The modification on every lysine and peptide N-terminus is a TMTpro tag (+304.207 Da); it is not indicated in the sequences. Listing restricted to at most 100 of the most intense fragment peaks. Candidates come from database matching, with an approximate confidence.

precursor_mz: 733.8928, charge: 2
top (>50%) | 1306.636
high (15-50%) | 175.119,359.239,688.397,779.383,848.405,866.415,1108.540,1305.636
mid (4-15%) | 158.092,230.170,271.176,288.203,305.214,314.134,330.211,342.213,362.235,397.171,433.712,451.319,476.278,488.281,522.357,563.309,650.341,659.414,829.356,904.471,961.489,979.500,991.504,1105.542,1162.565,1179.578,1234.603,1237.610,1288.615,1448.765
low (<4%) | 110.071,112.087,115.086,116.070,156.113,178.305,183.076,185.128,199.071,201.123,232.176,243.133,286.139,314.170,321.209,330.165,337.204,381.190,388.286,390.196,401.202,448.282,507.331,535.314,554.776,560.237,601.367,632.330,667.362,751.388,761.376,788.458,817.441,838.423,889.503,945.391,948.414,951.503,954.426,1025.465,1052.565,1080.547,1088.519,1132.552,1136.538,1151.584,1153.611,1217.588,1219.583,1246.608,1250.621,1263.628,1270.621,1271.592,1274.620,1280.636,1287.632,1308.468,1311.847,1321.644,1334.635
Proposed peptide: GNSSESIEAIR
Probability correct: 99%
PTMs: only the fixed ones; Elemental formula: C54[13C]7H104N16[15N]2O23; Monoisotopic mass: 1465.7697 Da; Error: +0.9 ppm; Share of listed intensity explained: 49%; Backbone bonds with an ion: 10 of 10; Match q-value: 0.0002; Order not fixed by the main ion series: none
Annotated peaks:
175.119  y1+
359.239  y3+
688.397  y6+
866.415  b6+
848.405  b6-H2O+
1108.540  b8+
779.383  b5+
1179.578  b9+
991.504  y9+
961.489  b7-H2O+
979.500  b7+
271.176  y2-NH3+
305.214  tag ion
904.471  y8+
362.235  b1+
650.341  b4+
158.092  y1-NH3+
563.309  b3+
488.281  y4+
342.213  y3-NH3+
1105.542  y10+
476.278  b2+
288.203  y2+
1088.519  y10-NH3+
201.123  int. SI
951.503  a7+
817.441  y7+
601.367  y5+
632.330  b4-H2O+
401.202  int. SIEA
330.165  int. ESI
314.170  int. IEA
448.282  a2+
1151.584  a9+
243.133  int. IE
1080.547  a8+
838.423  a6+
112.087  immonium R-NH3
185.128  int. AI
535.314  a3+
751.388  a5+
761.376  b5-H2O+

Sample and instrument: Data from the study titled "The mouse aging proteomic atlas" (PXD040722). Origin (species): Mus musculus. Sample conditions: strain: C57BL/6J; genotype: wild type; mixed in run: ages 6, 15, 24 and 30 months. Digestion: trypsin. The measurements were made on Orbitrap Fusion Lumos.